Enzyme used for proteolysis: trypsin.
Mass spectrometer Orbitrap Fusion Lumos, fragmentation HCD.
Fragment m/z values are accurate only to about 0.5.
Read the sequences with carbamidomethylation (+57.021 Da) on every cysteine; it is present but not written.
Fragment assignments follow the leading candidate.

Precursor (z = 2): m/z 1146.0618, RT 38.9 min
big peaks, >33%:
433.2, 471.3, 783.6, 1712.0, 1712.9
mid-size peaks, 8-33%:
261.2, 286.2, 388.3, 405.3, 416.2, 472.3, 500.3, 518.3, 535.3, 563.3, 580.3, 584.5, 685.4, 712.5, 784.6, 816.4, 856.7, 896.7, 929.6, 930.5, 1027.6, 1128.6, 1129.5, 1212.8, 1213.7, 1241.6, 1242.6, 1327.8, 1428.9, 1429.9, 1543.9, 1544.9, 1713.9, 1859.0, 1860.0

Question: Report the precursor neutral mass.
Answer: 2290.109 Da, from (m/z − 1.00728) × 2.

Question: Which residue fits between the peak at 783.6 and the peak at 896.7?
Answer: With a residue mass of 113.1, leucine or isoleucine (L/I) matches the gap of 113.1.

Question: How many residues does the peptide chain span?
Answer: Residue count: 22.

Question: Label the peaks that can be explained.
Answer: [(261.2, "y2"), (286.2, "b3"), (405.3, "a4"), (416.2, "b4-NH3"), (433.2, "b4"), (471.3, "y4"), (472.3, "y4+i"), (563.3, "b5-NH3"), (580.3, "b5"), (584.5, "y5"), (712.5, "y7"), (783.6, "y8"), (784.6, "y8+i"), (856.7, "y17^2"), (896.7, "y9"), (1027.6, "y10"), (1212.8, "y12"), (1213.7, "y12+i"), (1327.8, "y13"), (1543.9, "y15"), (1544.9, "y15+i"), (1712.0, "y17"), (1712.9, "y17+i"), (1859.0, "y18"), (1860.0, "y18+i")]

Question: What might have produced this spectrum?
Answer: NGNFFPASEDGQMIAGALPINK
Match confidence: 99%

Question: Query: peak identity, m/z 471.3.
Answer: The ion y4 gives the peak at m/z 471.3; it corresponds to the last 4 residues (PINK), charge 1+.

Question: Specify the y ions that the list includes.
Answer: y2, y4, y5, y7, y8, y9, y10, y12, y13, y15, y17 and y18.